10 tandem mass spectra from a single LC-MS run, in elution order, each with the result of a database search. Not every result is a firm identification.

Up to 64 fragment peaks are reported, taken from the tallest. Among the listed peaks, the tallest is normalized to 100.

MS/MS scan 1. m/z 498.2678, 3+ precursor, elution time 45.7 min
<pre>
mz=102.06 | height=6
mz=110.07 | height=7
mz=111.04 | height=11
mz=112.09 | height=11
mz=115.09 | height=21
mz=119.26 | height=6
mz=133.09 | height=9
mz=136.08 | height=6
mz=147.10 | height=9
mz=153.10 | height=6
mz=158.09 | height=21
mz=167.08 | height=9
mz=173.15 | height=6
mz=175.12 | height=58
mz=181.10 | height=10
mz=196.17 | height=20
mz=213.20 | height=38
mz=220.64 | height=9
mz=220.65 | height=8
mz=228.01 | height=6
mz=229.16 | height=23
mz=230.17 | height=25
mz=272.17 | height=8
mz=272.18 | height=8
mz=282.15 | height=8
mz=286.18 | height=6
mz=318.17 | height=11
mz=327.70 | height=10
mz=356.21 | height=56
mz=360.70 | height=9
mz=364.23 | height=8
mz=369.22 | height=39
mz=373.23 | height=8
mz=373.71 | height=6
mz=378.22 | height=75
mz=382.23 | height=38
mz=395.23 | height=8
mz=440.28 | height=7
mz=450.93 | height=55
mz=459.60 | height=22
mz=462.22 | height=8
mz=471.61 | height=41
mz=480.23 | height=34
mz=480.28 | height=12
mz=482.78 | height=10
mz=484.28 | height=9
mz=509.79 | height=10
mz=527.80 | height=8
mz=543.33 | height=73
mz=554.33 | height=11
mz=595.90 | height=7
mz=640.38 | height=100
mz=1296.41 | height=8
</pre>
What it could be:
1. [TMT6plex]-ARNTT[Phospho]PPSLAR	50%
2. [TMT6plex]-ARNT[Phospho]TPPSLAR	45%
The fragments leave the site open.
Ions assigned for the leading candidate:
| m/z | ion |
|---|---|
| 112.09 | Imm-R-17 |
| 158.09 | y1-17 |
| 175.12 | y1 |
| 220.65 | b2-17(2+) |
| 229.16 | b2(2+) |
| 230.17 | tag ion |
| 272.17 | y5(2+) |
| 282.15 | int(PPS) |
| 286.18 | b3(2+) |
| 327.70 | b4-18(2+) |
| 378.22 | b5-98(2+) |
| 395.23 | int(PPSL) |
| 440.28 | b2-17 |
| 543.33 | y5 |
| 554.33 | b3-17 |
| 640.38 | y6 |

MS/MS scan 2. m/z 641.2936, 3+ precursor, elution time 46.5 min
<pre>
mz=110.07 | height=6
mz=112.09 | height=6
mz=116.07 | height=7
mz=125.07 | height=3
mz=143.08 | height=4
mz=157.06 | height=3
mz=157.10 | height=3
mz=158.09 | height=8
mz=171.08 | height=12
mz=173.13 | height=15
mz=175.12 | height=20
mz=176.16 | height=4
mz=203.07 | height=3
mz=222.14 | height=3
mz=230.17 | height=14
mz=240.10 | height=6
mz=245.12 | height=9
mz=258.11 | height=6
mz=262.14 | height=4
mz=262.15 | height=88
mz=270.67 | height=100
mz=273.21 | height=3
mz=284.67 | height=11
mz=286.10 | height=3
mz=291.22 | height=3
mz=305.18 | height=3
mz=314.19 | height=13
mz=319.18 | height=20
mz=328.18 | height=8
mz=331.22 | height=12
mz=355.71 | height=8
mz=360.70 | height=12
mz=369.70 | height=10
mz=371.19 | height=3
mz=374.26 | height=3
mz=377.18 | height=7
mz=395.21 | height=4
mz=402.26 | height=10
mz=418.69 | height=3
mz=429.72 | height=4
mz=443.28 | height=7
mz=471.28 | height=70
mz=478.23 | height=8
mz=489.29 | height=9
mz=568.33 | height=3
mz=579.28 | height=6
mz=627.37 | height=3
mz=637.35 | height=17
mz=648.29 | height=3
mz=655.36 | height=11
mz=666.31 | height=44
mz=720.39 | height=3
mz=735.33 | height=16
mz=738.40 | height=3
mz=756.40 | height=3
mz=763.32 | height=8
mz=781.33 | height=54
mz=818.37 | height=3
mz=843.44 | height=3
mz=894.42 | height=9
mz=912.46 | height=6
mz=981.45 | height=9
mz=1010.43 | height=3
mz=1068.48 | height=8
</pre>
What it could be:
1. [TMT6plex]-TAS[Phospho]PSTSSIDSTTDSR	95%
2. [TMT6plex]-TASPS[Phospho]TSSIDSTTDSR	5%
The fragments leave the site open.
Ions assigned for the leading candidate:
| m/z | ion |
|---|---|
| 112.09 | Imm-R-17 |
| 158.09 | y1-17 |
| 175.12 | y1 |
| 203.07 | int(DS) |
| 230.17 | tag ion |
| 245.12 | y2-17 |
| 262.15 | y2 |
| 331.22 | b1 |
| 374.26 | a2 |
| 377.18 | y3 |
| 402.26 | b2 |
| 471.28 | b3-98 |
| 478.23 | y4 |
| 568.33 | b4-98 |
| 579.28 | y5 |
| 648.29 | b4-18 |
| 655.36 | b5-98 |
| 666.31 | b4 |
| 735.33 | b5-18 |
| 763.32 | y7-18 |
| 781.33 | y7 |
| 843.44 | b7-98 |
| 894.42 | y8 |
| 981.45 | y9 |
| 1010.43 | b8-18 |
| 1068.48 | y10 |

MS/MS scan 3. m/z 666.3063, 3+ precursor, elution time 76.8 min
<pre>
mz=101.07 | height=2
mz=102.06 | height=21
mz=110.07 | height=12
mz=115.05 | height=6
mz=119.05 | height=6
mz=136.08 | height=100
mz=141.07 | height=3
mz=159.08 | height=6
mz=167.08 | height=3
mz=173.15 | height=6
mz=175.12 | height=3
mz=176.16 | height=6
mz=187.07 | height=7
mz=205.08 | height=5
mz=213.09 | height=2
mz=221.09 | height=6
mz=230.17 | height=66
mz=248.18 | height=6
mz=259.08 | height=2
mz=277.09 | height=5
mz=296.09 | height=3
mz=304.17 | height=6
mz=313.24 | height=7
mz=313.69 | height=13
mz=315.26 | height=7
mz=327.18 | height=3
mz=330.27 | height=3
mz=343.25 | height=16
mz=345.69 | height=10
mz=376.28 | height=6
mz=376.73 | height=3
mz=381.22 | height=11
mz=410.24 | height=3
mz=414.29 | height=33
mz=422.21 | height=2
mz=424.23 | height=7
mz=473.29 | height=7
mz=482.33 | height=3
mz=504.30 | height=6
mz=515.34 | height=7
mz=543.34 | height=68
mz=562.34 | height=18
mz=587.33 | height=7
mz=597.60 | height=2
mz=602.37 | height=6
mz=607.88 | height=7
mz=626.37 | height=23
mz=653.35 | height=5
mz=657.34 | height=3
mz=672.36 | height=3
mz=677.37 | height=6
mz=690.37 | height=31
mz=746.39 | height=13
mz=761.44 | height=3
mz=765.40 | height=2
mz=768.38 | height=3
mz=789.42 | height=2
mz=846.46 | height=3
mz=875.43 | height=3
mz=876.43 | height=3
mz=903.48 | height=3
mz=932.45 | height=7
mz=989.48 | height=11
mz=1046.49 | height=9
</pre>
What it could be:
1. [TMT6plex]-LAEM[Oxidation]YGGGES[Phospho]DK[TMT6plex]DA	98%
Ions assigned:
| m/z | ion |
|---|---|
| 102.06 | Imm-E |
| 115.05 | int(GG) |
| 136.08 | Imm-Y |
| 187.07 | y2-18 |
| 205.08 | y2 |
| 221.09 | int(YG) |
| 230.17 | tag ion |
| 259.08 | int(EM[Oxidation]-18) |
| 277.09 | int(EM[Oxidation]) |
| 315.26 | a1 |
| 343.25 | b1 |
| 414.29 | b2 |
| 473.29 | int(DK[TMT6plex]) |
| 515.34 | a3 |
| 543.34 | b3 |
| 562.34 | y3 |
| 626.37 | b4-64 |
| 672.36 | b4-18 |
| 677.37 | y4 |
| 690.37 | b4 |
| 746.39 | y5-98 |
| 846.46 | b6-64 |
| 875.43 | y6-98 |
| 903.48 | b7-64 |
| 932.45 | y7-98 |
| 989.48 | y8-98 |
| 1046.49 | y9-98 |

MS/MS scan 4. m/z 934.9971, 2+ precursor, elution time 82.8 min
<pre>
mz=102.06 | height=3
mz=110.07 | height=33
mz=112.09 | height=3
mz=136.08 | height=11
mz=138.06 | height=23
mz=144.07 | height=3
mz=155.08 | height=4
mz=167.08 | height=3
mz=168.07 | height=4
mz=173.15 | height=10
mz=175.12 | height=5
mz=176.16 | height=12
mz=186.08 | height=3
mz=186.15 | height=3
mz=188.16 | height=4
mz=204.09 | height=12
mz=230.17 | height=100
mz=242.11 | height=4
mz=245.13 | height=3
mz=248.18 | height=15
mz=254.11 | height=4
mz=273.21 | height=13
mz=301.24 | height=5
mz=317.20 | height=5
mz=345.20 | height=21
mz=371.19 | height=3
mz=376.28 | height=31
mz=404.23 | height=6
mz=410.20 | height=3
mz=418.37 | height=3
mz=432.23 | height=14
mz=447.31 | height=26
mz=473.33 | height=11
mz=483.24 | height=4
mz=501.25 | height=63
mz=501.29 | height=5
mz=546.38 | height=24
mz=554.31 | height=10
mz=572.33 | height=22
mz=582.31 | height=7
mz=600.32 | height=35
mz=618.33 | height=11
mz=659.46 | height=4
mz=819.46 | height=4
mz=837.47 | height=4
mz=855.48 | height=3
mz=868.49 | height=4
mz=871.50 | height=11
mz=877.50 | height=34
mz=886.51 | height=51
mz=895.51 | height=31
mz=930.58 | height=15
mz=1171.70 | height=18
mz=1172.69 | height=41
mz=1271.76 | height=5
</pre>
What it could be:
1. [TMT6plex]-DSS[Phospho]VPGSPSSIVAK[TMT6plex]	60%
2. [TMT6plex]-DSSVPGS[Phospho]PSSIVAK[TMT6plex]	35%
The fragments leave the site open.
Ions assigned for the leading candidate:
| m/z | ion |
|---|---|
| 230.17 | tag ion |
| 242.11 | int(PGS) |
| 317.20 | a1 |
| 345.20 | b1 |
| 376.28 | y1 |
| 404.23 | a2 |
| 432.23 | b2 |
| 447.31 | y2 |
| 501.25 | b3-98 |
| 546.38 | y3 |
| 600.32 | b4-98 |
| 659.46 | y4 |
| 930.58 | y7 |
| 1171.70 | y10 |

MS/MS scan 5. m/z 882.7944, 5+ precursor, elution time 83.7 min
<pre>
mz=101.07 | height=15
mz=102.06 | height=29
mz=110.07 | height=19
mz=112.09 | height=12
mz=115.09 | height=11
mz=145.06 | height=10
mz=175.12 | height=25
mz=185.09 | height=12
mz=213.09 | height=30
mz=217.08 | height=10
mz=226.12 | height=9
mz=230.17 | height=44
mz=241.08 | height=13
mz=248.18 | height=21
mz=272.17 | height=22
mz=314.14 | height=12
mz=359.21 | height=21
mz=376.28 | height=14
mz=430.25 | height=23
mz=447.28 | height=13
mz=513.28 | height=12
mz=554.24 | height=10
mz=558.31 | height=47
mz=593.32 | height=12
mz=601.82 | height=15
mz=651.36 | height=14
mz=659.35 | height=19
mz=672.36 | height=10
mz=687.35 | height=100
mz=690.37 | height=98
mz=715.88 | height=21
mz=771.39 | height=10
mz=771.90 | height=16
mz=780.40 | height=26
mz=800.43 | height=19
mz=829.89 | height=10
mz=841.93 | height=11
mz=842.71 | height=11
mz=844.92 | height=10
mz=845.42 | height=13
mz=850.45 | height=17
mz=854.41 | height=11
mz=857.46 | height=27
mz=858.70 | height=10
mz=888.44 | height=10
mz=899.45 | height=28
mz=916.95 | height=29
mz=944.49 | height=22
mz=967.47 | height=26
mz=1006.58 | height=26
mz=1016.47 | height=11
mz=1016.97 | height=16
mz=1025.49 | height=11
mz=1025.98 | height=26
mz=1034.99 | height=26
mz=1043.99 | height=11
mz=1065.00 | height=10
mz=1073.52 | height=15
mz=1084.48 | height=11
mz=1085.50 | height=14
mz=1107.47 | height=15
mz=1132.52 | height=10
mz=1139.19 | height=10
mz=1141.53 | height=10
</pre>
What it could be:
1. [TMT6plex]-EAQELGSPEDRLQDSS[Phospho]DPDTGSEEEVSSRLS[Phospho]PPHSPR	35%
2. [TMT6plex]-EAQELGSPEDRLQDS[Phospho]SDPDTGSEEEVSSRLS[Phospho]PPHSPR	35%
3. [TMT6plex]-EAQELGSPEDRLQDSS[Phospho]DPDTGSEEEVSS[Phospho]RLSPPHSPR	5%
4. [TMT6plex]-EAQELGSPEDRLQDSS[Phospho]DPDTGSEEEVS[Phospho]SRLSPPHSPR	5%
The fragments leave the site open.
Ions assigned for the leading candidate:
| m/z | ion |
|---|---|
| 101.07 | Imm-Q |
| 102.06 | Imm-E |
| 110.07 | Imm-H |
| 112.09 | Imm-R-17 |
| 145.06 | int(GS) |
| 175.12 | y1 |
| 185.09 | int(SP) |
| 213.09 | int(DP) |
| 217.08 | int(DT) |
| 230.17 | tag ion |
| 272.17 | y2 |
| 314.14 | int(SPE) |
| 359.21 | b1 |
| 430.25 | b2 |
| 513.28 | int(DRLQ) |
| 558.31 | b3 |
| 593.32 | y5 |
| 601.82 | y11-98(2+) |
| 651.36 | y12-98(2+) |
| 659.35 | a4 |
| 672.36 | y6-18 |
| 687.35 | b4 |
| 690.37 | y6 |
| 715.88 | y13-98(2+) |
| 780.40 | y14-98(2+) |
| 800.43 | b5 |
| 841.93 | b13(2+) |
| 844.92 | y15-98(2+) |
| 845.42 | y15-98(2+) iso1 |
| 857.46 | b6 |
| 888.44 | y16-98(2+) |
| 899.45 | b14(2+) |
| 916.95 | y17-98(2+) |
| 944.49 | b7 |
| 967.47 | y18-98(2+) |
| 1016.47 | y18(2+) |
| 1016.97 | y18(2+) iso1 |
| 1034.99 | b17-98(2+) |
| 1073.52 | y20-98(2+) |

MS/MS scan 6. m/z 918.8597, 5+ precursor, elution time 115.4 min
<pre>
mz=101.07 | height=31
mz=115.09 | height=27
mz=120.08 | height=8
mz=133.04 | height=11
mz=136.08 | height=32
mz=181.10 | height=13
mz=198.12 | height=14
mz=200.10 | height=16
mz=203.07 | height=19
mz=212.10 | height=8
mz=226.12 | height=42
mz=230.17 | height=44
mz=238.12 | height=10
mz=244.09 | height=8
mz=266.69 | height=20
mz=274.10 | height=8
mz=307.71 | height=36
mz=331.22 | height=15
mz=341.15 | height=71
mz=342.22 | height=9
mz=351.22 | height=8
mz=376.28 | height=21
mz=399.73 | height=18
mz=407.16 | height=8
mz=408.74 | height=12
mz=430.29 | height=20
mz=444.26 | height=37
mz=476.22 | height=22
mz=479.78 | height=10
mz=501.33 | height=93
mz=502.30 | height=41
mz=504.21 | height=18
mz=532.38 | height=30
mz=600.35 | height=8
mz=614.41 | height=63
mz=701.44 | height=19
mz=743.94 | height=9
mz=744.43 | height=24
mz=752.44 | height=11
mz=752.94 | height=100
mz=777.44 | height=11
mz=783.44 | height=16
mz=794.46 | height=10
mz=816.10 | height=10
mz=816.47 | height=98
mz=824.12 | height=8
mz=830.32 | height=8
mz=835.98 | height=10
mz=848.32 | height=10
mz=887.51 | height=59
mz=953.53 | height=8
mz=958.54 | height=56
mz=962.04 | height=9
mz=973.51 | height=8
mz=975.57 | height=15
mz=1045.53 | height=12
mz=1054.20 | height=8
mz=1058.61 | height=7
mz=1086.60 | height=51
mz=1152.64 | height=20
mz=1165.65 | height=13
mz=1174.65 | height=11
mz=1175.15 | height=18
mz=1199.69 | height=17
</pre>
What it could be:
1. [TMT6plex]-TVAISDAAQLPQDYC[Carbamidomethyl]TT[Phospho]PGGTLFSTT[Phospho]PGGTRIIYDRK[TMT6plex]	50%
2. [TMT6plex]-TVAISDAAQLPQDY[Phospho]C[Carbamidomethyl]TTPGGTLFSTT[Phospho]PGGTRIIYDRK[TMT6plex]	15%
3. [TMT6plex]-TVAISDAAQLPQDYC[Carbamidomethyl]T[Phospho]TPGGTLFSTT[Phospho]PGGTRIIYDRK[TMT6plex]	10%
The fragments leave the site open.
Ions assigned for the leading candidate:
| m/z | ion |
|---|---|
| 101.07 | Imm-Q |
| 120.08 | Imm-F |
| 133.04 | Imm-C(cam) |
| 136.08 | Imm-Y |
| 198.12 | int(PQ-28) |
| 200.10 | int(AQ) |
| 203.07 | int(SD) |
| 212.10 | int(PGG) |
| 226.12 | int(PQ) |
| 230.17 | tag ion |
| 244.09 | int(QD) |
| 266.69 | y2(2+) |
| 274.10 | int(SDA) |
| 331.22 | b1 |
| 341.15 | int(PQD) |
| 376.28 | y1 |
| 407.16 | int(QDY) |
| 430.29 | b2 |
| 501.33 | b3 |
| 502.30 | y11(3+) |
| 504.21 | int(PQDY) |
| 532.38 | y2 |
| 614.41 | b4 |
| 701.44 | b5 |
| 743.94 | y11-18(2+) |
| 744.43 | y11-17(2+) |
| 752.94 | y11(2+) |
| 794.46 | y12-98(2+) |
| 816.10 | y20(3+) |
| 816.47 | b6 |
| 887.51 | b7 |
| 958.54 | b8 |
| 962.04 | y15-98(2+) |
| 1058.61 | a9 |
| 1086.60 | b9 |
| 1174.65 | y20-98(2+) |
| 1175.15 | y20-98(2+) iso1 |
| 1199.69 | b10 |

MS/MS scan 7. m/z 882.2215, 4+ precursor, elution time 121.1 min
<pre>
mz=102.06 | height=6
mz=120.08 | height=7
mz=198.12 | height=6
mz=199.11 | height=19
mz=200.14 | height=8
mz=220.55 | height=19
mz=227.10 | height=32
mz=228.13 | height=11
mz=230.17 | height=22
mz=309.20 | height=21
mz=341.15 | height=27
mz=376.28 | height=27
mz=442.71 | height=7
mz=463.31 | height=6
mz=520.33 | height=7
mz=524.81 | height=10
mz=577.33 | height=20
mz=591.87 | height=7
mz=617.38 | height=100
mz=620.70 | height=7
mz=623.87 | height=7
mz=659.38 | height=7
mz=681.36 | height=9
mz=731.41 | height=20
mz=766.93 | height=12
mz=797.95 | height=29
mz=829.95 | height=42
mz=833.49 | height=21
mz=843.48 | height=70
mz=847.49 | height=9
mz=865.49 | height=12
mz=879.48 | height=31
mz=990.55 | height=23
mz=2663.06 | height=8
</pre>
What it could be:
1. [TMT6plex]-K[TMT6plex]AVGSM[Oxidation]PTAGSAGS[Phospho]VPENLNLFPEPGSK[TMT6plex]	90%
Ions assigned:
| m/z | ion |
|---|---|
| 102.06 | Imm-E |
| 120.08 | Imm-F |
| 199.11 | int(PT) |
| 200.14 | int(NL-28) |
| 227.10 | int(PE) |
| 228.13 | int(NL) |
| 230.17 | tag ion |
| 309.20 | y4(2+) |
| 341.15 | int(PEN) |
| 376.28 | y1 |
| 463.31 | y2 |
| 520.33 | y3 |
| 524.81 | b6(2+) |
| 617.38 | y4 |
| 623.87 | b8(2+) |
| 659.38 | b9(2+) |
| 681.36 | int(PENLNL) |
| 731.41 | b11(2+) |
| 766.93 | b12(2+) |
| 829.95 | b14-98(2+) |
| 843.48 | y6 |
| 879.48 | b15-98(2+) |
| 990.55 | y7 |

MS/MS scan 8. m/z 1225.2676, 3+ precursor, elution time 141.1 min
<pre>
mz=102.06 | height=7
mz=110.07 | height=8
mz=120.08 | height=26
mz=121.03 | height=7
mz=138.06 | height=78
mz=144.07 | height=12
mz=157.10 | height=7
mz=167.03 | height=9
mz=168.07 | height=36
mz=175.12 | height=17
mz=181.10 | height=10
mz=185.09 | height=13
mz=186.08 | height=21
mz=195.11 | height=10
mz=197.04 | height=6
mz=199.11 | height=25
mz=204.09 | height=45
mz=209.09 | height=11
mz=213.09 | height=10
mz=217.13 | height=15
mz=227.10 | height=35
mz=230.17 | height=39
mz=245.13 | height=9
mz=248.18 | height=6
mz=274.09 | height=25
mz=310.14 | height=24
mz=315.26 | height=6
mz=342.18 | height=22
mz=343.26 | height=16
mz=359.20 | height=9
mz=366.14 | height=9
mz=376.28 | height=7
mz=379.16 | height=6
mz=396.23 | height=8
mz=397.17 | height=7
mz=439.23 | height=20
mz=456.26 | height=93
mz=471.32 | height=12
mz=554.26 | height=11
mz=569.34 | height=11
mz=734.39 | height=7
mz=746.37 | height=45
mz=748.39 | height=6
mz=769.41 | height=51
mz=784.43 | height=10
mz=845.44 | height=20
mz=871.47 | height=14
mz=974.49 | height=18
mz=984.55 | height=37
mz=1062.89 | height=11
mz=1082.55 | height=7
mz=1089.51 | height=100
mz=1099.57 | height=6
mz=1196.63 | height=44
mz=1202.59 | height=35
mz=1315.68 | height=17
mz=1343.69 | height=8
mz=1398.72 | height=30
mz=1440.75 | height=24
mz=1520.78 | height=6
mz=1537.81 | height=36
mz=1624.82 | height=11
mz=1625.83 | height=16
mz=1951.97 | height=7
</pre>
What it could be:
1. [TMT6plex]-LQC[Carbamidomethyl]DVEDIIT[Phospho]PEPETSPPFPDLSSQLPPSR	95%
Ions assigned:
| m/z | ion |
|---|---|
| 102.06 | Imm-E |
| 120.08 | Imm-F |
| 157.10 | int(SP-28) |
| 175.12 | y1 |
| 185.09 | int(SP) |
| 195.11 | int(PP) |
| 199.11 | int(PE-28) |
| 209.09 | int(PE-18) |
| 213.09 | int(PD) |
| 227.10 | int(PE) |
| 230.17 | tag ion |
| 245.13 | y2-17 |
| 315.26 | a1 |
| 342.18 | y3-17 |
| 343.26 | b1 |
| 359.20 | y3 |
| 439.23 | y4-17 |
| 456.26 | y4 |
| 471.32 | b2 |
| 554.26 | int(PPFPD) |
| 569.34 | y5 |
| 746.37 | b4 |
| 769.41 | y14(2+) |
| 784.43 | y7 |
| 845.44 | b5 |
| 871.47 | y8 |
| 974.49 | b6 |
| 984.55 | y9 |
| 1082.55 | y10-17 |
| 1089.51 | b7 |
| 1099.57 | y10 |
| 1196.63 | y11 |
| 1202.59 | b8 |
| 1315.68 | b9 |
| 1343.69 | y12 |
| 1398.72 | b10-98 |
| 1440.75 | y13 |
| 1520.78 | y14-17 |
| 1537.81 | y14 |
| 1951.97 | y18 |

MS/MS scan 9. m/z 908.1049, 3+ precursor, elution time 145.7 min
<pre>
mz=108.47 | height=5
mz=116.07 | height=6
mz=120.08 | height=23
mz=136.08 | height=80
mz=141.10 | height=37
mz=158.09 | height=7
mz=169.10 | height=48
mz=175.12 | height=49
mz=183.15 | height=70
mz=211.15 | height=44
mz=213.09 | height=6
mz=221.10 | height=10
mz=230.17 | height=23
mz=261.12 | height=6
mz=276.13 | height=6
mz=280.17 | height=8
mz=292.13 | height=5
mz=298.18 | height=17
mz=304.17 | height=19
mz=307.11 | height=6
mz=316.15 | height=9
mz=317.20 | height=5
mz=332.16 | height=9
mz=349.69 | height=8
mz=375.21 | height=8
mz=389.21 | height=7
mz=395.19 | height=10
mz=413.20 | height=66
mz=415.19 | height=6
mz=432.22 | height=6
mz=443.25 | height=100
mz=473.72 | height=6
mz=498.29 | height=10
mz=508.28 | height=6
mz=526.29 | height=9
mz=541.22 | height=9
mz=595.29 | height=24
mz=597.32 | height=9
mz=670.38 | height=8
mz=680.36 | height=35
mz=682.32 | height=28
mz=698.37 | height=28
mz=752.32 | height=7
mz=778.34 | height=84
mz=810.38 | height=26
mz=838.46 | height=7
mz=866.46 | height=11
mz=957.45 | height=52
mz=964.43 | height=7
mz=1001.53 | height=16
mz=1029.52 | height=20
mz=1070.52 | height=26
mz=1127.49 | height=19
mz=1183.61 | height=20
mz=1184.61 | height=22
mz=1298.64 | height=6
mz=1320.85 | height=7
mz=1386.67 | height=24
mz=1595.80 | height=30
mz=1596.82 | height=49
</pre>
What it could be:
1. [TMT6plex]-SGS[Phospho]PGTPAYPLSDLLFQSYQER	98%
Ions assigned:
| m/z | ion |
|---|---|
| 120.08 | Imm-F |
| 136.08 | Imm-Y |
| 141.10 | int(PA-28) |
| 158.09 | y1-17 |
| 169.10 | int(PA) |
| 175.12 | y1 |
| 183.15 | int(PL-28) |
| 211.15 | int(PL) |
| 230.17 | tag ion |
| 261.12 | int(YP) |
| 276.13 | int(FQ) |
| 280.17 | int(PLS-18) |
| 292.13 | int(YQ) |
| 298.18 | int(PLS) |
| 304.17 | y2 |
| 316.15 | int(LSD) |
| 317.20 | b1 |
| 332.16 | int(PAY) |
| 413.20 | int(PLSD) |
| 415.19 | y3-17 |
| 432.22 | y3 |
| 443.25 | b3-98 |
| 526.29 | int(PLSDL) |
| 541.22 | b3 |
| 595.29 | y4 |
| 597.32 | b5-98 |
| 682.32 | y5 |
| 698.37 | b6-98 |
| 778.34 | b6-18 |
| 810.38 | y6 |
| 866.46 | b8-98 |
| 957.45 | y7 |
| 964.43 | b8 |
| 1029.52 | b9-98 |
| 1070.52 | y8 |
| 1127.49 | b9 |
| 1183.61 | y9 |
| 1184.61 | y9 iso1 |
| 1298.64 | y10 |
| 1595.80 | y13 |
| 1596.82 | y13 iso1 |

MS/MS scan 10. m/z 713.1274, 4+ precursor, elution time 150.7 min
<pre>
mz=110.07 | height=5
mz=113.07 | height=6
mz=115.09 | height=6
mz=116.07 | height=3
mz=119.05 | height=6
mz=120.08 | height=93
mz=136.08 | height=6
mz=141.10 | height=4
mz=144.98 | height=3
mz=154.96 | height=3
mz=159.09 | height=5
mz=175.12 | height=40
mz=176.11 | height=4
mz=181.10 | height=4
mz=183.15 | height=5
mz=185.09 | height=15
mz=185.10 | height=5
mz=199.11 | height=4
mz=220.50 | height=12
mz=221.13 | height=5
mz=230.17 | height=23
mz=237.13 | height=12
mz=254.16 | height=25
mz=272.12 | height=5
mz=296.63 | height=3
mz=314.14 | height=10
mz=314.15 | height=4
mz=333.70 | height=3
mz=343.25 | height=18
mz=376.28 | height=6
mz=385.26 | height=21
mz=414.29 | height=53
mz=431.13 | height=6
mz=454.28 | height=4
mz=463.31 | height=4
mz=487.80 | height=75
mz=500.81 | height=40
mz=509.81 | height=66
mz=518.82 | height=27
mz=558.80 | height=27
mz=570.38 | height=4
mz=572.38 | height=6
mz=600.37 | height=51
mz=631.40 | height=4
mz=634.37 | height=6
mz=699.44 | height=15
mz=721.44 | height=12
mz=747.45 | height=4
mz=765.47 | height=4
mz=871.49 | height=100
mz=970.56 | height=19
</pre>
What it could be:
1. [TMT6plex]-LAWVGDVFTTTPTDPRPLTS[Phospho]PLR	90%
2. [TMT6plex]-LAWVGDVFTTTPTDPRPLT[Phospho]SPLR	5%
The fragments leave the site open.
Ions assigned for the leading candidate:
| m/z | ion |
|---|---|
| 120.08 | Imm-F |
| 159.09 | Imm-W |
| 175.12 | y1 |
| 181.10 | int(TP-18) |
| 199.11 | int(TP) |
| 230.17 | tag ion |
| 254.16 | int(PR) |
| 272.12 | int(VGD) |
| 314.14 | int(PTD) |
| 343.25 | b1 |
| 385.26 | y3 |
| 414.29 | b2 |
| 454.28 | y4-98 |
| 509.81 | y9-98(2+) |
| 558.80 | y9(2+) |
| 572.38 | a3 |
| 600.37 | b3 |
| 699.44 | b4 |
| 765.47 | y7-98 |
| 871.49 | b6 |
| 970.56 | b7 |

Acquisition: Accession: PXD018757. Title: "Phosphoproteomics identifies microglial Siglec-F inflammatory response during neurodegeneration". The sample originates from Mus musculus. The sample: method: TMT labelled, phosphopeptide enrichment, LC-MS/MS. The proteins underwent trypsin digestion. Fragmentation = HCD.